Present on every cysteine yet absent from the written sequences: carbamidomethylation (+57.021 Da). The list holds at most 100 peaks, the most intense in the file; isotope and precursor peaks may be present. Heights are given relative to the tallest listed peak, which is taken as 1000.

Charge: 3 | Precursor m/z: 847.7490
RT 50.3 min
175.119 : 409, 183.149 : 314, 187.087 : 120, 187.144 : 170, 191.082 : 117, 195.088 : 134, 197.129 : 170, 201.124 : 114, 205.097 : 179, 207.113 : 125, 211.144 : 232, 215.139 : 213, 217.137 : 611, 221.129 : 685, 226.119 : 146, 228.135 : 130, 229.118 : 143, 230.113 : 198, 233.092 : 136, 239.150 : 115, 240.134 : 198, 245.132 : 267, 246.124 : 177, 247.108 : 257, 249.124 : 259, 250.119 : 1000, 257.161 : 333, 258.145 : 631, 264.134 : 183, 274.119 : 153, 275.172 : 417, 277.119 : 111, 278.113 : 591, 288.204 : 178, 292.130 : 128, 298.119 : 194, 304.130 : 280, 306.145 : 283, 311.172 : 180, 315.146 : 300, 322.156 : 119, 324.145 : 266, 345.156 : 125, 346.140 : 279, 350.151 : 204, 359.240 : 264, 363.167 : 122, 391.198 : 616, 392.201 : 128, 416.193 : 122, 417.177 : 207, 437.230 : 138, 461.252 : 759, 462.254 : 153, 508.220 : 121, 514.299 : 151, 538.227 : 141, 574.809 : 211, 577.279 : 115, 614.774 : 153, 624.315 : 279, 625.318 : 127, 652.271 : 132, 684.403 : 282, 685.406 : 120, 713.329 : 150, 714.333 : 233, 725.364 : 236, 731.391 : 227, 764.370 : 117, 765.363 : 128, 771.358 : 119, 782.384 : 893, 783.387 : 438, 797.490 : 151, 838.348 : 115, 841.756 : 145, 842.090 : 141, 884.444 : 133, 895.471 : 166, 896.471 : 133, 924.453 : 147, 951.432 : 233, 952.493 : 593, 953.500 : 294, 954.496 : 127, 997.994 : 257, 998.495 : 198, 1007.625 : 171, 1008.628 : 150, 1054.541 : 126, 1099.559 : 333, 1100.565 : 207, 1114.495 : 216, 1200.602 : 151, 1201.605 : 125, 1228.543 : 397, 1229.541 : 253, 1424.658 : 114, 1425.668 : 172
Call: NYLWHGLDDNLTFGIGTYWQK - firm
Chemical formula: C120H165N29O33; Calculated monoisotopic mass: 2540.2125 Da; Intensity explained: 49%; Backbone bonds with an ion: 17 of 20; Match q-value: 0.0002; Residues whose order the peaks leave open: N1-Y2, Q20-K21
What each peak is:
| m/z | ion |
|---|---|
| 228.135 | GIG internal |
| 250.119 | a2 |
| 257.161 | y2-H2O |
| 258.145 | y2-NH3 |
| 275.172 | y2 |
| 278.113 | b2 |
| 306.145 | TFG internal |
| 391.198 | b3 |
| 392.201 | b3+i |
| 437.230 | LWH internal |
| 461.252 | y3 |
| 462.254 | y3+i |
| 508.220 | GTYW internal |
| 577.279 | b4 |
| 614.774 | b10(2+) |
| 624.315 | y4 |
| 625.318 | y4+i |
| 713.329 | b12-NH3(2+) |
| 714.333 | b5 |
| 725.364 | y5 |
| 764.370 | y6-H2O |
| 765.363 | y6-NH3 |
| 771.358 | b6 |
| 782.384 | y6 |
| 783.387 | y6+i |
| 884.444 | b7 |
| 895.471 | y7 |
| 896.471 | y7+i |
| 952.493 | y8 |
| 953.500 | y8+i |
| 954.496 | y8+2i |
| 1099.559 | y9 |
| 1100.565 | y9+i |
| 1114.495 | b9 |
| 1200.602 | y10 |
| 1201.605 | y10+i |
| 1228.543 | b10 |
| 1229.541 | b10+i |
| 1424.658 | b12-H2O |
| 1425.668 | b12-H2O+i |
Probable co-eluting peptide: MIVEDSSLNHEYLPILGLPELR [z=3] - y1 175.119, b2 245.132, y2 288.204, y4 514.299, y6 684.403, y7 797.490, y9 1007.625

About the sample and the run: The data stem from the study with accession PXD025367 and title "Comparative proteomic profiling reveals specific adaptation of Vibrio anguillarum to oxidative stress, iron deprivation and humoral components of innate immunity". The biological material was derived from Vibrio anguillarum. Proteolysis was carried out with trypsin. Fragmentation: HCD; instrument: Q Exactive.